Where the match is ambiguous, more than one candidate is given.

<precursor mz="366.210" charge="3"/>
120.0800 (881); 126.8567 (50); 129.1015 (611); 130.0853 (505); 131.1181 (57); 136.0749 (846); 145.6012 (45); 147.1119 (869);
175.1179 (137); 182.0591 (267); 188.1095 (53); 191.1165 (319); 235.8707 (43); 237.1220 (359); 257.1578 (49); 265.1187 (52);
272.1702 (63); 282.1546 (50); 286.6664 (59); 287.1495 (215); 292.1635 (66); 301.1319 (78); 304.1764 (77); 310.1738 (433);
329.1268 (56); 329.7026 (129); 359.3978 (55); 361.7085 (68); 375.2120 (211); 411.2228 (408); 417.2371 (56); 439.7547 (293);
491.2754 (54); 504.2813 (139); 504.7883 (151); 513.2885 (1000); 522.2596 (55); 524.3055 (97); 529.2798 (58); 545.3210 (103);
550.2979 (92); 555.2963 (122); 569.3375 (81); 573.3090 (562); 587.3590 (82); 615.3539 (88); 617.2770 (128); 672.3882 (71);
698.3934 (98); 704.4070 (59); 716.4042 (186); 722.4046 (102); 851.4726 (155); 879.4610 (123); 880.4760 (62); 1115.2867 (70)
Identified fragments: 147.1119: y1 | 310.1738: y2 | 411.2228: y3 | 524.3055: y4 | 722.4046: y6 | 361.7085: y6^2 | 439.7547: y7^2 | 513.2885: y8^2 | 375.2120: b3 | 188.1095: b3^2 | 573.3090: b5 | 129.1015: y1-H2O | 130.0853: y1-NH3 | 292.1635: y2-H2O | 304.1764: y5-H2O^2 | 504.2813: y8-H2O^2 | 555.2963: b5-H2O | 191.1165: a2 | 237.1220: TY-CO internal | 265.1187: TY internal | 120.0800: imm F | 136.0749: imm Y
Best candidate: AFRPTITYK (99%)
Modifications: none; Calculated monoisotopic mass: 1095.6077 Da; Share of listed intensity explained: 72%; Taxon: Caenorhabditis elegans; Observed mass: 1095.608 Da; Residues the ladder does not order: P4-T5

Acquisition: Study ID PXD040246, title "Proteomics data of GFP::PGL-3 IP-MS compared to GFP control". The sample derives from Caenorhabditis elegans. Experimental condition: material: embryos; treatment: heat stress (26 °C); extract: GFP-Trap immunoprecipitation. Enzymatic digestion was performed using trypsin. These are HCD spectra acquired on Orbitrap Exploris 480.